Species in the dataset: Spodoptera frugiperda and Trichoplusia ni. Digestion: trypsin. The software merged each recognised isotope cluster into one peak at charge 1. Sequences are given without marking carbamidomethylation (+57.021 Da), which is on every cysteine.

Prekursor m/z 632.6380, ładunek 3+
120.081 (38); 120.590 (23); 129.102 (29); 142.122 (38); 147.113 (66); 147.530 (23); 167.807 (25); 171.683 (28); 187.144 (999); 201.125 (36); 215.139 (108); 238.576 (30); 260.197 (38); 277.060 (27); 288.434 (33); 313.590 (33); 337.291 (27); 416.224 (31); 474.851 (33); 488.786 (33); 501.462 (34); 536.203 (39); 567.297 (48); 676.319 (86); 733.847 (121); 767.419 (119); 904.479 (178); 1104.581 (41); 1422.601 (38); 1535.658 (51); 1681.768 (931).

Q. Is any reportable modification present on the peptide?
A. No, none.

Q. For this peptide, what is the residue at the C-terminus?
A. It is lysine (K).

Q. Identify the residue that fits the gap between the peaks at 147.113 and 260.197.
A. Subtraction gives 113.084, which matches the residue mass of leucine or isoleucine (L/I) (113.084).

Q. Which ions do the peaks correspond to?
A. 147.113 -> y1, 260.197 -> y2, 567.297 -> y4, 767.419 -> y6, 904.479 -> y7, 1104.581 -> y9, 676.319 -> y11++, 733.847 -> y12++, 1681.768 -> y15, 215.139 -> b2, 129.102 -> y1-H2O, 187.144 -> a2, 201.125 -> internal IS, 120.081 -> imm F

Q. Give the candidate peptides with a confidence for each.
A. TISGADSCSLHSICFIK, probability 99%

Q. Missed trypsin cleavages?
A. It has none.

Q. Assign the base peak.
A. At m/z 187.144 the ion is a2, which denotes the first 2 residues (TI), charge 1+, minus CO.

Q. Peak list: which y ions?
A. y1, y2, y4, y6, y7, y9, y11, y12 and y15.